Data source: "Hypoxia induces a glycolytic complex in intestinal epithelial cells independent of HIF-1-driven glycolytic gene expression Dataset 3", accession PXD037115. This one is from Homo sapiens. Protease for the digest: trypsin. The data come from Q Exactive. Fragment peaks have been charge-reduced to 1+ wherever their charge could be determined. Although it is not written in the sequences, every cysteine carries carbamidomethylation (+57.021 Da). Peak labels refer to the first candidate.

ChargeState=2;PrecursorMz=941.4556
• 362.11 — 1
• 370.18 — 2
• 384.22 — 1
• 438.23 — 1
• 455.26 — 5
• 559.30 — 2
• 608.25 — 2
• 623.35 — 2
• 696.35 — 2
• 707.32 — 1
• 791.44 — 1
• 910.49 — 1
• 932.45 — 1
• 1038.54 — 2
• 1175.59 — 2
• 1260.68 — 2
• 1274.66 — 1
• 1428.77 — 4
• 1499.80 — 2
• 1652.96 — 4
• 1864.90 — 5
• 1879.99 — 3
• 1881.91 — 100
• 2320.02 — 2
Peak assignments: 559.30: y5, 696.35: y6 +H, 910.49: y8 +TL, 1038.54: y9 +Q, 1175.59: y10 +H, 1274.66: y11 +V, 362.11: b3 +NSC, 608.25: b5 +VF, 707.32: b6 +V, 932.45: parent-H2O^2, 1881.91: parent
Proposed sequence: NSCVFVHQTLHQANAR
Est. probability: 0.90
Close rivals: none
PTMs: only the fixed ones | Chemical formula: C79H124N28O24S | Monoisotopic mass: 1880.9064 Da | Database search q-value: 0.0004 | Source protein: Cytoplasmic dynein 1 heavy chain 1 (DYNC1H1, Q14204) | Position in protein: 3145-3160 | Precursor neutral mass: 1880.897 Da | Order taken from the database: N1-C3, V4-F5, T9-L10, Q12-R16